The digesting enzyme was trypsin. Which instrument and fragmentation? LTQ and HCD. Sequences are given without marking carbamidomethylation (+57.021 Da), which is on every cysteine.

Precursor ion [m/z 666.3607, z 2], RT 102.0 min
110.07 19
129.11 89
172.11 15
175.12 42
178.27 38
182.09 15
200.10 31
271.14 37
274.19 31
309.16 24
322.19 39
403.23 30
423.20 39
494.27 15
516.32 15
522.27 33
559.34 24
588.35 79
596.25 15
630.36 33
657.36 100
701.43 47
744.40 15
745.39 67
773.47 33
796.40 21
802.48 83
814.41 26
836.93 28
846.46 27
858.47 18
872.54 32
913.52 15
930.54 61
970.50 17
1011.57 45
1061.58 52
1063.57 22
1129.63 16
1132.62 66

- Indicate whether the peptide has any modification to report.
  No modification to report.

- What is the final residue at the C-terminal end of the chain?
  Arginine, R.

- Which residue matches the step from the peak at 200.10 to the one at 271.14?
  The peaks are 71.04 apart, matching alanine (A) with residue mass 71.04.

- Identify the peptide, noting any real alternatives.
  QAAMQTIGAALTR
Conf.: 99%

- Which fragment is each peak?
  y1 at 175.12 | y6 at 588.35 | y7 at 701.43 | y8 at 802.48 | y9 at 930.54 | y10 at 1061.58 | y11 at 1132.62 | b2 at 200.10 | b3 at 271.14 | y9-NH3 at 913.52 | b2-H2O at 182.09 | a2 at 172.11 | prec-H2O++ at 657.36

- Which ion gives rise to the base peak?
  The peak at m/z 657.36 belongs to prec-H2O++, i.e. the whole peptide after loss of water.

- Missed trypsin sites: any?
  Zero.

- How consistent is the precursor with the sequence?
  Theory gives m/z 666.3586; the error is then +3.1 ppm.